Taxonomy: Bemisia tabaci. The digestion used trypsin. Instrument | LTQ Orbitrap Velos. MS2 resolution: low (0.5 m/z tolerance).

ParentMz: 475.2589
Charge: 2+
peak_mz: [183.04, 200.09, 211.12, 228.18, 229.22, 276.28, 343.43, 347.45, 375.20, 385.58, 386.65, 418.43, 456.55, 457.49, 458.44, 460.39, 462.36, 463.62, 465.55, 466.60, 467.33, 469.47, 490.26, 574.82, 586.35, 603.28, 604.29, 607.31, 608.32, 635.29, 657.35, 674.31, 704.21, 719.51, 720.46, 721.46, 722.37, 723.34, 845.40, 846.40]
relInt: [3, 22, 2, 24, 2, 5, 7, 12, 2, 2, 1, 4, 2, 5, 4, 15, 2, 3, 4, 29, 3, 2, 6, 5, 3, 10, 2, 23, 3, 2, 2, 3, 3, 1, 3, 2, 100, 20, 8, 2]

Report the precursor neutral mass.
Multiplying (m/z − 1.00728) by 2 gives a neutral mass of 948.503 Da.

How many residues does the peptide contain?
Residue count: 8.

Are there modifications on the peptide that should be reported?
Negative.

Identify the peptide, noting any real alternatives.
NLDFLATR 99%

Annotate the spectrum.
[(200.09, "a2"), (228.18, "b2"), (276.28, "y2"), (343.43, "b3"), (347.45, "y3"), (418.43, "y7++"), (460.39, "y4"), (466.60, "prec-H2O++"), (490.26, "b4"), (586.35, "b5-NH3"), (603.28, "b5"), (604.29, "b5 isotope"), (607.31, "y5"), (608.32, "y5 isotope"), (674.31, "b6"), (722.37, "y6"), (723.34, "y6 isotope")]

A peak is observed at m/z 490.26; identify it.
What appears at m/z 490.26 is b4, namely the first 4 residues (NLDF), charge 1+.